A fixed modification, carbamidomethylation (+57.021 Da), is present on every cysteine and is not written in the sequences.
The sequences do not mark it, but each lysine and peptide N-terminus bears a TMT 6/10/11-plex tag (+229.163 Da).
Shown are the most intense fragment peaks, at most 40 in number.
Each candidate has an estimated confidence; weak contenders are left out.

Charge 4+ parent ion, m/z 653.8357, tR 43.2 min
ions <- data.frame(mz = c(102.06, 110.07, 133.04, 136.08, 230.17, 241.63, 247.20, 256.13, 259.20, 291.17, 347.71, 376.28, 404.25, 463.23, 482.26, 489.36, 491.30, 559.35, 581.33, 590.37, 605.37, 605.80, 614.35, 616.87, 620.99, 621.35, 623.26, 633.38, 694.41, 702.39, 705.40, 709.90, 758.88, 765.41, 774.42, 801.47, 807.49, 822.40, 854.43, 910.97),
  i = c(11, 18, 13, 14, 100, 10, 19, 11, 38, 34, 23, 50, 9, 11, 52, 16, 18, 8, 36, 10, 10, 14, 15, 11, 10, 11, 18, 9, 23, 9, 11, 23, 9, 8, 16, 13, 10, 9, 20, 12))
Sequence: DHVLLCEGEDSKS[Phospho]DLK
Posterior probability: 0.50
Other contenders: DHVLLCEGEDS[Phospho]KSDLK, probability 0.45
Too few site-determining ions to place the modification firmly.
Precursor neutral mass: 2611.314 Da
Ions assigned for the leading candidate: tag ion 230.17, b2 482.26, y1 376.28, b3 581.33, b3++ 291.17, b4++ 347.71, b4 694.41, y9-H3PO4++ 709.90, y11-H3PO4++ 854.43, imm. H 110.07, y2 489.36, y10-H3PO4++ 774.42, imm. C(cam) 133.04, y12-H3PO4++ 910.97, imm. E 102.06, y7-H3PO4++ 616.87, b5 807.49, b2++ 241.63, y9++ 758.88, b5++ 404.25, y6-H3PO4++ 559.35

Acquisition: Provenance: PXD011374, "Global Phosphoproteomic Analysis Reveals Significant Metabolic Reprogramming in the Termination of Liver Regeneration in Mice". The sample was taken from Mus musculus. Conditions of this sample: material: liver; extract: phosphopeptides (IMAC enrichment). Digestion of the proteins employed trypsin. Instrument used: Q Exactive Plus. Fragmentation used: HCD.